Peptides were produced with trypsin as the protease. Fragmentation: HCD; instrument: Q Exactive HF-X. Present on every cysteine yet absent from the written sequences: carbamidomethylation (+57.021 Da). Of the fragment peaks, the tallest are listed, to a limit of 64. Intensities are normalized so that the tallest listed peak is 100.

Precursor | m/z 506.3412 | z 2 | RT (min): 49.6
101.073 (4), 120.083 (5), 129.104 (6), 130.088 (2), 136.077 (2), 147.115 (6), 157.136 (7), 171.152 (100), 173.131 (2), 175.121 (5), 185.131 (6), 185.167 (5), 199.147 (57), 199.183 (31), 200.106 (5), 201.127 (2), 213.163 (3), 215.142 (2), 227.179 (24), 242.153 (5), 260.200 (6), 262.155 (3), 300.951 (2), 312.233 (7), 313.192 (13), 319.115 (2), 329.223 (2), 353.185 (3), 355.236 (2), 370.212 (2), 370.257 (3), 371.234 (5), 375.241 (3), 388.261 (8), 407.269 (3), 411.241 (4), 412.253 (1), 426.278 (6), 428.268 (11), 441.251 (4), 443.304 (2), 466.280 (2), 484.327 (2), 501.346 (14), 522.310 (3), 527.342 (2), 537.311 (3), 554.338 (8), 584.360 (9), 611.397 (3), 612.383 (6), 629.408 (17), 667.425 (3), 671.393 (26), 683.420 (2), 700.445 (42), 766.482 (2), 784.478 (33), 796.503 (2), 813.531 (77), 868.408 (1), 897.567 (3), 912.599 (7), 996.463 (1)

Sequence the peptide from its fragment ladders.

A precursor at m/z 506.3412 with charge 2+ means a neutral mass of 1010.668 Da.

The y ions, taken from the C-terminus, build up from water plus a proton (19.018):
y1 147.115: +128.097 = K
y2 260.200: +113.085 = L/I
y3 388.261: +128.061 = Q
y4 501.346: +113.085 = L/I
y5 629.408: +128.062 = Q
y6 700.445: +71.037 = A
y7 813.531: +113.086 = L/I
y8 912.599: +99.068 = V
Interval from the last y ion to the full peptide (MH+): 99.08 = V

From the N-terminus, the b series, with one proton (1.007) as its origin:
b2 199.147: +198.140 = maybe V + V
b3 312.233: +113.086 = L/I

The match is VVLAQLQLK (calculated mass 1010.649 Da). The steps do not tell L from I, so the letters chosen there are not shown by the ladders.

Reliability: almost certain, 99%
Peaks accounted for:
imm(Q)	101.073
y1-H2O	129.104
y1-NH3	130.088
y1	147.115
LA-CO internal	157.136
a2	171.152
LA internal	185.131
VL-CO internal	185.167
b2	199.147
AQ internal	200.106
VL internal	213.163
QL internal	242.153
y2	260.200
b3	312.233
LAQ internal	313.192
LQL internal	355.236
QLQ internal	370.212
y3-NH3	371.234
y3	388.261
y7^2	407.269
LAQL internal	426.278
AQLQ internal	441.251
y4	501.346
y5-NH3	612.383
y5	629.408
y6-NH3	683.420
y6	700.445
y7-NH3	796.503
y7	813.531
y8	912.599